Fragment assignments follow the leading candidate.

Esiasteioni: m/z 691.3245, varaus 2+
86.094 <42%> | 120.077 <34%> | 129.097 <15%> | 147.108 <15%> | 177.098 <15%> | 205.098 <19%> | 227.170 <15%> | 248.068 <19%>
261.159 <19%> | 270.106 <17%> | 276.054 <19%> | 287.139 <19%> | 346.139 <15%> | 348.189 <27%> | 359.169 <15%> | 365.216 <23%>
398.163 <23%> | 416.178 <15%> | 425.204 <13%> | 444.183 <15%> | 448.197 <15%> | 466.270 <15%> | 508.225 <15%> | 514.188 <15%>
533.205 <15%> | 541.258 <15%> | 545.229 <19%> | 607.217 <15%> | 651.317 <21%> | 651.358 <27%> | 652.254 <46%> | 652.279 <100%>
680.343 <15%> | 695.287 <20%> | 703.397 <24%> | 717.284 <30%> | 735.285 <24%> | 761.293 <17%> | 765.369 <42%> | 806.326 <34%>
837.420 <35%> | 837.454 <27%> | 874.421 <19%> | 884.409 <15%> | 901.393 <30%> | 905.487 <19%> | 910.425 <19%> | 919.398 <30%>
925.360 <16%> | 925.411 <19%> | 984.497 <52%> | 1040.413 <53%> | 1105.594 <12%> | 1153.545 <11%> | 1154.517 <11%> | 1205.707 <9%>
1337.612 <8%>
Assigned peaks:
365.216: y(3)
466.270: y(4)
651.358: y(6)
837.420: y(7)
984.497: y(8)
270.106: b(3)
398.163: b(4)
545.229: b(5)
348.189: y(3)-NH3
120.077: F immonium
Interpretation: (pyro)-QSAQFWNATFAK
Match confidence: very high, 99%
Other candidates: n/a
Molecular formula: C65H88N16O18 | Calculated mass: 1380.6463 Da | Mass error: -8.5 ppm | Cleavages seen: 6 of 11 | Taxon: Homo sapiens | Neutral mass: 1380.634 Da

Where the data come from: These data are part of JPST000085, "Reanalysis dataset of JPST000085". Taxon: Homo sapiens. Sample details: strain: 585A1 induced pluripotent stem cell line; material: cells. The protein sample was treated with trypsin for digestion. Acquisition was done on TripleTOF 5600.